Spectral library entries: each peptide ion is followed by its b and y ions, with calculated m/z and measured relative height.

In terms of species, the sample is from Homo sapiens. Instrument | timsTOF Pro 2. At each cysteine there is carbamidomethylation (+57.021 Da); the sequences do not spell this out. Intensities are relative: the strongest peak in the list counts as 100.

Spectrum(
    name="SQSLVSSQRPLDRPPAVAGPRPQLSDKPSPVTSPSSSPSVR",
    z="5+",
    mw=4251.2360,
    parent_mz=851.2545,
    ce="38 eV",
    mass=[458.272, 719.368, 816.421, 817.405, 860.460, 903.453, 1004.501, 1022.550],
    y=[73, 100, 86, 76, 41, 63, 69, 35],
    ann=["y4", "y7", "y8", "b8", "b16²⁺", "y9", "y10", "b20²⁺"]
)

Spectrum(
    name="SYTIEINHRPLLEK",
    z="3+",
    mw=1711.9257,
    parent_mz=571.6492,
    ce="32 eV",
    mass=[251.103, 276.155, 352.150, 389.239, 446.772, 503.793, 560.335, 594.277, 599.376, 606.312, 624.857, 681.399, 731.922, 755.477, 783.917, 813.454, 892.536, 1006.579, 1119.663, 1248.706],
    y=[24, 36, 38, 22, 22, 45, 21, 24, 15, 2, 87, 55, 100, 45, 19, 18, 30, 16, 16, 16],
    ann=["b2", "y2", "b3", "y3", "y7²⁺", "y8²⁺", "y9²⁺", "b5", "y5", "b10²⁺", "y10²⁺", "y11²⁺", "y12²⁺", "y6", "b13²⁺", "y13²⁺", "y7", "y8", "y9", "y10"]
)

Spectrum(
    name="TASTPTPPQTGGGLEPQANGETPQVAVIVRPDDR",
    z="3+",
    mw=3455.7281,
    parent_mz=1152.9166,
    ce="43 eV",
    mass=[260.124, 361.172, 485.277, 559.272, 634.359, 658.327, 733.410, 870.479, 883.463, 982.484, 1040.585, 1096.527, 1153.548, 1395.675, 1449.739],
    y=[42, 53, 57, 53, 58, 58, 49, 46, 49, 34, 34, 35, 100, 26, 48],
    ann=["b3", "b4", "y8²⁺", "b6", "y11²⁺", "y5", "y13²⁺", "y7", "y16²⁺", "b10", "y9", "b12", "b13", "b15", "y28²⁺"]
)

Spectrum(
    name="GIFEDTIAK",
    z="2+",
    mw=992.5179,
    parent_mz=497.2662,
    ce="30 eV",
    mass=[218.150, 331.234, 432.282, 447.224, 547.309, 676.351, 823.420],
    y=[69, 82, 99, 31, 68, 100, 67],
    ann=["y2", "y3", "y4", "b4", "y5", "y6", "y7"]
)

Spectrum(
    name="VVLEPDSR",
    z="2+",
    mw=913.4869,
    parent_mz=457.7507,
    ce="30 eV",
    mass=[262.151, 312.228, 377.178, 441.271, 474.231, 603.273, 653.350, 716.357, 815.426],
    y=[43, 41, 19, 16, 57, 37, 16, 100, 18],
    ann=["y2", "b3", "y3", "b4", "y4", "y5", "b6", "y6", "y7"]
)

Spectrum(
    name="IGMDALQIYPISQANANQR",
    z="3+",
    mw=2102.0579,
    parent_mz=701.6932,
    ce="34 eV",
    mass=[301.654, 417.180, 417.220, 488.217, 488.258, 549.786, 601.301, 602.300, 631.318, 673.338, 729.360, 801.396, 842.444, 888.428, 1001.512, 1005.507, 1098.565, 1302.676],
    y=[71, 40, 59, 59, 47, 71, 100, 32, 68, 78, 63, 63, 41, 65, 61, 60, 54, 18],
    ann=["y5²⁺", "b4", "y3", "b5", "y4", "y10²⁺", "b6", "y5", "y11²⁺", "y6", "b7", "y7", "b8", "y8", "y9", "b9", "y10", "b12"]
)

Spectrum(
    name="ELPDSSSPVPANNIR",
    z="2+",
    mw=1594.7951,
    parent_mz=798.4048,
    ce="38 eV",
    mass=[288.203, 402.246, 455.214, 516.289, 542.246, 587.326, 629.278, 684.379, 716.310, 783.447, 813.362, 880.500, 912.431, 967.532, 1054.564, 1080.521, 1141.596, 1194.564, 1256.623, 1353.676],
    y=[67, 60, 30, 54, 45, 37, 44, 100, 35, 17, 49, 71, 53, 43, 26, 34, 27, 20, 34, 28],
    ann=["y2", "y3", "b4", "y4", "b5", "y5", "b6", "y6", "b7", "y7", "b8", "y8", "b9", "y9", "y10", "b11", "y11", "b12", "y12", "y13"]
)

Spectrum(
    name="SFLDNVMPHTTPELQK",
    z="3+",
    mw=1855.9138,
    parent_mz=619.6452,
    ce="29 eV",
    mass=[235.108, 517.298, 525.783, 577.262, 591.303, 614.351, 640.837, 755.372, 811.914, 816.446, 1050.558],
    y=[90, 18, 81, 54, 86, 65, 100, 80, 77, 53, 26],
    ann=["b2", "y4", "y9²⁺", "b5", "y10²⁺", "y5", "y11²⁺", "y13²⁺", "y14²⁺", "y7", "y9"]
)

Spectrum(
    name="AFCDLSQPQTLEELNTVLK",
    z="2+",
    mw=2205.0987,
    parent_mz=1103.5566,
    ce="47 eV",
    mass=[379.143, 460.313, 574.356, 607.254, 687.440, 694.286, 816.483, 822.345, 945.525, 1159.657, 1287.715, 1384.768],
    y=[100, 61, 63, 84, 65, 44, 48, 70, 90, 12, 64, 81],
    ann=["b3", "y4", "y5", "b5", "y6", "b6", "y7", "b7", "y8", "y10", "y11", "y12"]
)

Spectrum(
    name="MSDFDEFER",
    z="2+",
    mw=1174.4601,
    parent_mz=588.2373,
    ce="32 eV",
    mass=[304.162, 451.230, 481.175, 580.273, 695.299, 842.368, 957.395, 1044.427],
    y=[15, 55, 19, 66, 100, 20, 16, 9],
    ann=["y2", "y3", "b4", "y4", "y5", "y6", "y7", "y8"]
)

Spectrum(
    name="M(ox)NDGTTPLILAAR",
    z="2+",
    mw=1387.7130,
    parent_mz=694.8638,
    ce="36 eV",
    mass=[246.156, 262.086, 317.193, 377.113, 430.277, 434.134, 535.182, 543.361, 636.229, 656.445, 733.282, 753.498, 846.366, 854.546, 955.594, 959.450, 1012.615, 1072.534, 1127.642, 1143.571, 1241.685],
    y=[7, 11, 16, 18, 50, 13, 11, 44, 13, 6, 6, 100, 4, 32, 11, 2, 20, 4, 8, 5, 5],
    ann=["y2", "b2", "y3", "b3", "y4", "b4", "b5", "y5", "b6", "y6", "b7", "y7", "b8", "y8", "y9", "b9", "y10", "b10", "y11", "b11", "y12"]
)

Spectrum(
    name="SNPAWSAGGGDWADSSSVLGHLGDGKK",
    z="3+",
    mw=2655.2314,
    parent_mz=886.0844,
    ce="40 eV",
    mass=[299.135, 332.229, 370.172, 512.301, 556.251, 643.283, 714.321, 754.421, 886.434, 971.966, 1000.412, 1007.485, 1051.001, 1191.523, 1197.659, 1228.085],
    y=[53, 48, 76, 33, 72, 100, 44, 64, 66, 72, 39, 63, 88, 78, 42, 51],
    ann=["b3", "y3", "b4", "y10²⁺", "b5", "b6", "b7", "y7", "y17²⁺", "y20²⁺", "b11", "y21²⁺", "y22²⁺", "b25²⁺", "y12", "y25²⁺"]
)

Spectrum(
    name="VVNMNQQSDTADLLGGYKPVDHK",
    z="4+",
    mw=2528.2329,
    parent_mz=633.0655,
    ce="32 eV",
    mass=[284.172, 313.187, 444.228, 500.764, 557.306, 558.270, 595.320, 613.848, 671.362, 686.329, 723.415, 757.404, 814.388, 814.918, 858.434, 901.420, 1000.521, 1113.605],
    y=[44, 64, 65, 66, 46, 34, 56, 74, 60, 41, 34, 43, 54, 38, 100, 28, 38, 39],
    ann=["y2", "b3", "b4", "y9²⁺", "y10²⁺", "b5", "y5", "y11²⁺", "y12²⁺", "b6", "y6", "y14²⁺", "b7", "y15²⁺", "y16²⁺", "b8", "y9", "y10"]
)

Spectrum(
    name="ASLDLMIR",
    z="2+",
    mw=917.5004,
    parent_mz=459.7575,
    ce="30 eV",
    mass=[419.243, 532.328, 647.354, 760.439, 847.471],
    y=[23, 59, 100, 39, 20],
    ann=["y3", "y4", "y5", "y6", "y7"]
)